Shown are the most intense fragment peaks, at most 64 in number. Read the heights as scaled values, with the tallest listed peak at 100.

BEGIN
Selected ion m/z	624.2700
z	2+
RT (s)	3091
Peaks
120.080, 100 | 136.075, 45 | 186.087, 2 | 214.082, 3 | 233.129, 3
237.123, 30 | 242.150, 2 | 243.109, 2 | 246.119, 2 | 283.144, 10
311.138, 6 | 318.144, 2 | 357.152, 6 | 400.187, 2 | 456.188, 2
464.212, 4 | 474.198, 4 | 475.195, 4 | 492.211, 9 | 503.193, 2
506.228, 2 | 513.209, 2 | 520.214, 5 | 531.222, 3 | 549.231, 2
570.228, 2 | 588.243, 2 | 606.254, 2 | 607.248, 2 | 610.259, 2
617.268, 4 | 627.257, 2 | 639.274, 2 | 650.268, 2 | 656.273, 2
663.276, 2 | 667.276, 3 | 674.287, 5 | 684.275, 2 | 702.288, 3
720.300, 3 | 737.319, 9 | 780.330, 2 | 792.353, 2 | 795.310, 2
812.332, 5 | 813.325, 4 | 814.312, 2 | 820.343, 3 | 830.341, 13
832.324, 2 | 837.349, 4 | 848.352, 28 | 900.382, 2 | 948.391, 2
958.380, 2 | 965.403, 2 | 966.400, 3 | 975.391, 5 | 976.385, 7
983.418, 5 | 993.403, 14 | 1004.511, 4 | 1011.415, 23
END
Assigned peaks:
ion	m/z
y2 +FA	237.123
y3 +Y	400.187
b5	492.211
b6 +G	549.231
b7 +G	606.254
b8 +G	663.276
b9 +G	720.300
b10 +Q	848.352
b11 +Y	1011.415
b3-H2O	214.082
b4-H2O	311.138
b5-H2O	474.198
b6-H2O	531.222
b7-H2O	588.243
b9-H2O	702.288
b10-H2O	830.341
b11-H2O	993.403
a5	464.212
a11	983.418
internal GQ	186.087
internal GGQ	243.109
internal GPY	318.144
F immonium	120.080
Y immonium	136.075
Possible identities:
- SSGPYGGGGQYFA (0.99)
Mods: none
Elemental formula: C56H74N14O19
Theoretical neutral mass: 1246.5255 Da
Mass error: -0.0 ppm
Share of listed intensity explained: 71%
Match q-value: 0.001
Neutral mass: 1246.525 Da
Stretches of unproven order: S1-Y5, F12-A13

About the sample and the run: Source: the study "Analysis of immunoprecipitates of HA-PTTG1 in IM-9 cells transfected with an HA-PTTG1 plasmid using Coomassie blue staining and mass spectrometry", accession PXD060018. The sample originates from Homo sapiens. Enzymatic digestion was performed using trypsin. Setup: LTQ Orbitrap, HCD.